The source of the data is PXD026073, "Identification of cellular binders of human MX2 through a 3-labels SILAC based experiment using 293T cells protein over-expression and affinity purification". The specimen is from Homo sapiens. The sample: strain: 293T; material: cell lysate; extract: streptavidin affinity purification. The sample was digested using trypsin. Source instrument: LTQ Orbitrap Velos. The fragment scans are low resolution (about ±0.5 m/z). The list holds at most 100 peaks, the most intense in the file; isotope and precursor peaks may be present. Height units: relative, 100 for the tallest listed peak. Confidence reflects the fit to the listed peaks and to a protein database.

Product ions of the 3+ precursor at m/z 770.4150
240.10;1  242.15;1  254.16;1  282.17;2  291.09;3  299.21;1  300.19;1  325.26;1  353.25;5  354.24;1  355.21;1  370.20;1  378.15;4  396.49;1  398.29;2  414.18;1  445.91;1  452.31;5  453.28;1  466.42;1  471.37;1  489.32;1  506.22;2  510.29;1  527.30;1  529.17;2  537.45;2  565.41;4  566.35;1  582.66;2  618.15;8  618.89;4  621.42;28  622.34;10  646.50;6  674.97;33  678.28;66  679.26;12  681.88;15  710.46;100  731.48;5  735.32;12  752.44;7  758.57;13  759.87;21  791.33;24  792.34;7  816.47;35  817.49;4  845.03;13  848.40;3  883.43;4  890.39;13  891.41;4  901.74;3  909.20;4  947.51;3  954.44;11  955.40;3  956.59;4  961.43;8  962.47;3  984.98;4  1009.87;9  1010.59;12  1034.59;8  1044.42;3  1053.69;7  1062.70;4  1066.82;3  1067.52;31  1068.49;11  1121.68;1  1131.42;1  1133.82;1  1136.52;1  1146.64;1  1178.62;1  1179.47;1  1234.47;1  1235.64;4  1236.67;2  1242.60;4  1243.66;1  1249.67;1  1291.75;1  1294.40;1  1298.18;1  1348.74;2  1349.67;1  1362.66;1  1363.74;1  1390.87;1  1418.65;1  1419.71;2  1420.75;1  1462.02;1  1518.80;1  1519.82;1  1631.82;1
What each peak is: 291.09 -> y3 +SGK, 378.15 -> y4 +S, 506.22 -> y5 +Q, 678.28 -> y7 +GD, 791.33 -> y8 +I, 890.39 -> y9 +V, 961.43 -> y10 +A, 1242.60 -> y13 +PAI, 956.59 -> y19(2+), 1034.59 -> y21(2+) +GV, 883.43 -> b8, 954.44 -> b9 +A, 1067.52 -> b10 +L, 1235.64 -> b12 +PA, 618.15 -> b12(2+), 1348.74 -> b13 +I, 674.97 -> b13(2+), 1419.71 -> b14 +A, 710.46 -> b14(2+), 1518.80 -> b15 +V, 759.87 -> b15(2+), 816.47 -> b16(2+) +I, 845.03 -> b17(2+) +G, 1009.87 -> b20(2+) +DQS, 1053.69 -> b21(2+) +S, 947.51 -> y19-H2O(2+), 752.44 -> b7-H2O, 1044.42 -> b21-H2O(2+), 679.26 -> y7 13C, 792.34 -> y8 13C, 891.41 -> y9 13C, 955.40 -> b9 13C, 962.47 -> y10 13C, 1068.49 -> b10 13C, 1236.67 -> b12 13C, 1243.66 -> y13 13C, 1349.67 -> b13 13C, 1420.75 -> b14 13C, 1519.82 -> b15 13C
Interpretation: [+57.0215]-ALGVEQDLALPAIAVIGDQSSGK
Estimated confidence: 0.45
Also possible: ALGVE[+57.0215]QDLALPAIAVIGDQSSGK (0.15)
The site of the modification is ambiguous.
Neutral mass: 2308.223 Da